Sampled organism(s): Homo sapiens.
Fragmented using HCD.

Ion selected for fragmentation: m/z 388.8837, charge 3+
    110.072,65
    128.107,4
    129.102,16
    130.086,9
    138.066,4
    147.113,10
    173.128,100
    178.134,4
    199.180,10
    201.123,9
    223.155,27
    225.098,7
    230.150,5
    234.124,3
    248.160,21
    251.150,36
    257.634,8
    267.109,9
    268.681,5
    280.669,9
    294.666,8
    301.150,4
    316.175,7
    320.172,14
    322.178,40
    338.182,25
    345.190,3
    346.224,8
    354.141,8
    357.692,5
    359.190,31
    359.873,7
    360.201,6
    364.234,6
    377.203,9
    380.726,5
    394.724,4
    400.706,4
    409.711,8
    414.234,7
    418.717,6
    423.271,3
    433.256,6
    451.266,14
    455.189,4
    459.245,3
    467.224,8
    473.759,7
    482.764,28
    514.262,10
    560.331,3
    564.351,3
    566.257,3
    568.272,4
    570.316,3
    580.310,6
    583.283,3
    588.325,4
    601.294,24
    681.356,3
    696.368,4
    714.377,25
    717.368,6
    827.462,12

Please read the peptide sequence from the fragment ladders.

Neutral mass 1163.629 Da (precursor m/z 388.8837, 3+).

y series, read from the C-terminus, starting from water plus a proton (19.018):
y1 147.113: +128.095 = K
y2 248.160: +101.047 = T
y3 377.203: +129.043 = E
y4 514.262: +137.059 = H
y5 601.294: +87.032 = S
y6 714.377: +113.083 = L/I
y7 827.462: +113.085 = L/I
From the final y ion to the whole peptide (MH+): 337.17 = residues not identified by this step

b series, read from the N-terminus, beginning at a proton (1.007):
b2 201.123: +200.116 = a gap that may be L/I + S, or T + V (this step gives no order)
b3 338.182: +137.059 = H
b4 451.266: +113.084 = L/I
b5 564.351: +113.085 = L/I

The steps fix [gap 200.116]HLLSHETK, where a mass stands for residues that they leave open. Leu and Ile weigh the same, so both are written L.

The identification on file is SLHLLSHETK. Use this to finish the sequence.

200.116 Da is SL, whose residues add up to 200.116.
Total: 1163.630 Da calculated, 1163.629 Da from the precursor.

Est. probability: 0.99
Fragment ions:
110.072	immonium H
129.102	y(1)-H2O
130.086	y(1)-NH3
147.113	y(1)
173.128	a(2)
201.123	b(2)
223.155	internal LH-CO
225.098	internal SH
230.150	y(2)-H2O
248.160	y(2)
251.150	internal LH
257.634	y(4)++
267.109	internal HE
301.150	y(5)++
320.172	b(3)-H2O
322.178	y(8)+++
338.182	b(3)
354.141	internal SHE
357.692	y(6)++
359.190	y(3)-H2O
359.873	y(9)+++
364.234	internal LHL
377.203	y(3)
394.724	b(7)++
414.234	y(7)++
423.271	a(4)
433.256	b(4)-H2O
451.266	b(4)
455.189	internal SHET
459.245	b(8)++
467.224	internal LSHE
473.759	y(8)-H2O++
482.764	y(8)++
514.262	y(4)
564.351	b(5)
583.283	y(5)-H2O
601.294	y(5)
696.368	y(6)-H2O
714.377	y(6)
827.462	y(7)